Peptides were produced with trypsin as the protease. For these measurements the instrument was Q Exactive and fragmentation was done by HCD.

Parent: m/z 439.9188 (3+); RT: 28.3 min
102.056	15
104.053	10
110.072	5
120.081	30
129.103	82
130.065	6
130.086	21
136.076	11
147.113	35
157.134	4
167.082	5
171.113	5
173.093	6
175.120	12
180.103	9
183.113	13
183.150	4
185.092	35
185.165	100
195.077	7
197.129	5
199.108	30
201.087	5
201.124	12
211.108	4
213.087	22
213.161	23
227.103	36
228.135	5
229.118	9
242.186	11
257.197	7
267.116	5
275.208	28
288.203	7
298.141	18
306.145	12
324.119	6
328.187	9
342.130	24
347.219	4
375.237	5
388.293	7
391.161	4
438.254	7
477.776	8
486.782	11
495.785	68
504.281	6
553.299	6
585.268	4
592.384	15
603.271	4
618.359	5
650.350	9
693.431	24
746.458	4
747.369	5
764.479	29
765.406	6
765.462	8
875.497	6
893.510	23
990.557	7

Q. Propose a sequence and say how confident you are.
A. VLDPEATGFIKK (0.99)

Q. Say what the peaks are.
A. {"immonium E": 102.06, "immonium F": 120.08, "y(1)-18": 129.10, "y(1)-17": 130.09, "y(1)": 147.11, "internal AT": 173.09, "internal DP-28": 185.09, "a(2)": 185.17, "internal PE-28": 199.11, "internal EA": 201.09, "internal LD-28": 201.12, "internal DP": 213.09, "b(2)": 213.16, "internal PE": 227.10, "internal LD": 229.12, "internal IK": 242.19, "y(2)-18": 257.20, "y(2)": 275.21, "internal PEA": 298.14, "internal TGF": 306.15, "internal DPE-18": 324.12, "b(3)": 328.19, "internal DPE": 342.13, "y(6)(2+)": 347.22, "y(3)": 388.29, "y(8)-18(2+)": 438.25, "y(9)-18(2+)": 486.78, "y(9)(2+)": 495.79, "y(10)(2+)": 553.30, "y(5)": 592.38, "y(6)": 693.43, "y(7)-18": 746.46, "y(8)-18": 875.50, "y(8)": 893.51, "y(9)": 990.56}

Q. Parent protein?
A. Myosin regulatory light chain 2 (mlc-2, Q7ZZN0), residues 108 to 119 (not unique: other genes encoding it, 2).